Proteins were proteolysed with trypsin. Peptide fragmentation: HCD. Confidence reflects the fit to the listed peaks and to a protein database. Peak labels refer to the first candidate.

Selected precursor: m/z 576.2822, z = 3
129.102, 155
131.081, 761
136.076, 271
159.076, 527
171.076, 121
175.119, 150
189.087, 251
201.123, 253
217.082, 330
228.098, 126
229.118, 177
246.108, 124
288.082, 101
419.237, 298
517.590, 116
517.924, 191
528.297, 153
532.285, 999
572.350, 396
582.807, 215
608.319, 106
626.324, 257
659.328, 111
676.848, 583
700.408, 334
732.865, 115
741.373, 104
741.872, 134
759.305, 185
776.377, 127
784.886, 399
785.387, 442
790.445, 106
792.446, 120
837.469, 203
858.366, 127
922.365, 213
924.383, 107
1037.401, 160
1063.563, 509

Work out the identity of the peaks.
131.08 = a2 | 159.08 = b2 | 171.08 = internal TS-H2O | 175.12 = y1 | 189.09 = internal TS | 217.08 = internal SE | 228.10 = b3-H2O | 246.11 = b3 | 419.24 = y8^2 | 532.29 = y10^2 | 572.35 = y6 | 582.81 = y11^2 | 626.32 = y12^2 | 676.85 = y13^2 | 700.41 = y7 | 741.37 = y14^2 | 741.87 = y14^2 M+1 | 776.38 = y15-NH3^2 | 784.89 = y15^2 | 785.39 = y15^2 M+1 | 837.47 = y8 | 1063.56 = y10

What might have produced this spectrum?
SASETSTPEHQGGGLLR
Est. probability: 0.99

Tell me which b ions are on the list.
b2 and b3.

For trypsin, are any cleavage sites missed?
None were missed.